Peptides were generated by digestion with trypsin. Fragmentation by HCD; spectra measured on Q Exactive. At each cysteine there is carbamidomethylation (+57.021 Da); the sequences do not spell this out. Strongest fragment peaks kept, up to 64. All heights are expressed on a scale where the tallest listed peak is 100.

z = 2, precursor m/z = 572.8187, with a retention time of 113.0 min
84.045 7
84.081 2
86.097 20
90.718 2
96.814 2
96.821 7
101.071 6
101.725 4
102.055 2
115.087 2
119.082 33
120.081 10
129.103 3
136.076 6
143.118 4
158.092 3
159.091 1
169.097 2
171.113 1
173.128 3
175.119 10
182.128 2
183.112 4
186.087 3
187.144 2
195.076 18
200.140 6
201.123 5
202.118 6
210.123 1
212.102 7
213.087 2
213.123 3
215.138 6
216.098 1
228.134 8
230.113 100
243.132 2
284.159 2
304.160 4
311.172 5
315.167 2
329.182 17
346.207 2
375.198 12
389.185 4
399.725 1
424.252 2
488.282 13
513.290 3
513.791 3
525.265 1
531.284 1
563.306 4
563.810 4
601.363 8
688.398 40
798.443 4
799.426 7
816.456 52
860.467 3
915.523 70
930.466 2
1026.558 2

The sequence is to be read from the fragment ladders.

The 2+ precursor ion, m/z 572.8187, has neutral mass 1143.623 Da.

y series, C-terminal residue first, counted from water plus a proton (19.018):
y1 175.119: +156.101 = R
y2 304.160: +129.041 = E
y3 375.198: +71.038 = A
y4 488.282: +113.084 = L/I
y5 601.363: +113.081 = L/I
y6 688.398: +87.035 = S
y7 816.456: +128.058 = Q
y8 915.523: +99.067 = V
Final y -> MH+: 229.11 = a gap that fits Q + T (order open)

b ions read from the N-terminal end; the starting point is a proton (1.007):
b2 230.113: +229.106 = a gap that fits Q + T (order open)
b3 329.182: +99.069 = V

These singly charged ions give only part of the sequence: {229.106}VQSLLAER. I and L are not distinguished.

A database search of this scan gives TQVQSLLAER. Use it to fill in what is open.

229.106 Da is TQ, whose residues add up to 229.106.
Peptide mass: 1143.625 Da (calculated).

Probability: 99%
Marked peaks:
  230.113 b2
  915.523 y8
  816.456 y7
  688.398 y6
  86.097 Imm-L/I
  329.182 b3
  488.282 y4
  375.198 y3
  175.119 y1
  228.134 int QV
  601.363 y5
  212.102 b2-H2O
  799.426 y7-NH3
  84.045 Imm-E-H2O
  101.071 Imm-Q
  200.140 int QV-CO
  202.118 a2
  311.172 b3-H2O
  201.123 int SL
  304.160 y2
  563.810 precursor-H2O++
  798.443 y7-H2O
  183.112 int SL-H2O
  513.791 y9-H2O++ iso1
  158.092 y1-NH3
  173.128 int SL-CO
  513.290 y9-H2O++
  102.055 Imm-E
  315.167 int VQS
  1026.558 y9-NH3
  213.087 b2-NH3
  216.098 int QS
  399.725 y7-H2O++